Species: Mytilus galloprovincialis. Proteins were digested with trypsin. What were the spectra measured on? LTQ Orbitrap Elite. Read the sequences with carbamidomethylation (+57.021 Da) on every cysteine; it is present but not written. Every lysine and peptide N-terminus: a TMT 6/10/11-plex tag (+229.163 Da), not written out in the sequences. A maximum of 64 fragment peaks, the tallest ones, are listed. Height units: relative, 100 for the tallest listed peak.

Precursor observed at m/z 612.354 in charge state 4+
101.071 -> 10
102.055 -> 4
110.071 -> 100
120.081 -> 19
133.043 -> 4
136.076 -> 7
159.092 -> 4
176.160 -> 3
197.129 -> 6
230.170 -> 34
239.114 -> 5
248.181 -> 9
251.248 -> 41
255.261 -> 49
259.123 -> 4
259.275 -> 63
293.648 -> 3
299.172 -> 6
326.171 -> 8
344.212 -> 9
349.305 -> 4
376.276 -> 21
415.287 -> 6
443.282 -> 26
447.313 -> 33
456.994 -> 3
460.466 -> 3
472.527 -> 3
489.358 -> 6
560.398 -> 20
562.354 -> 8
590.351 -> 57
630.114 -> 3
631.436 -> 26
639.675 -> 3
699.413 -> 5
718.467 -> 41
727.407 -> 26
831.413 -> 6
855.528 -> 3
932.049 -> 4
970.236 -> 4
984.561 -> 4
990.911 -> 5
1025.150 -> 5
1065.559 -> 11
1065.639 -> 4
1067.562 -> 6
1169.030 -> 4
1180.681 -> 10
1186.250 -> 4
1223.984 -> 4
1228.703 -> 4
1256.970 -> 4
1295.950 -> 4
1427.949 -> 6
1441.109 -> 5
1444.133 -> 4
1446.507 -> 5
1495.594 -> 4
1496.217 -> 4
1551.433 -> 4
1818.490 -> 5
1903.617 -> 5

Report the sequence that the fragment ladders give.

The neutral mass is 2445.387 Da for the 4+ precursor at m/z 612.354.

y ladder, starting at 19.018 for water plus a proton, read from the C-terminus:
y1 376.276: +357.258 = K(+229.16)
y2 447.313: +71.037 = A
y3 560.398: +113.085 = L/I
y4 631.436: +71.038 = A
y5 718.467: +87.031 = S
y6 855.528: +137.061 = H
y7 984.561: +129.033 = E
y9 1180.681: +196.120 = perhaps P + V (order unknown)
What remains between the final y ion and the whole peptide (MH+)? 1265.71 = an open gap

Take a proton (1.007) as the start and read the b series from the N-terminus:
b1 344.212: +343.205 = N with the terminal +229.16
b2 443.282: +99.070 = V
b3 590.351: +147.069 = F
b4 727.407: +137.056 = H

b 727.407 plus y 1180.681 differs from the neutral mass plus two protons by 539.31 = an open gap

That gives NVFH(539.31 Da)(196.120 Da)EHSALAK; these steps do not settle the rest. Read L as L or I.

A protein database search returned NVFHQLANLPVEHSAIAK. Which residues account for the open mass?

The gap of 539.31 is QLANL, calculated 539.307.
The gap of 196.120 is PV, calculated 196.121.
The whole peptide comes to 2445.390 Da, against 2445.387 measured.

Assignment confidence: very high
Matched peaks:
mz,ion
101.071,imm(Q)
102.055,imm(E)
110.071,imm(H)
120.081,imm(F)
197.129,int(PV)
230.170,whole tag
299.172,int(LAN)
326.171,int(PVE)
344.212,b_1
376.276,y_1
415.287,a_2
443.282,b_2
447.313,y_2
560.398,y_3
562.354,a_3
590.351,b_3
631.436,y_4
699.413,a_4
718.467,y_5
727.407,b_4
855.528,y_6
984.561,y_7
1180.681,y_9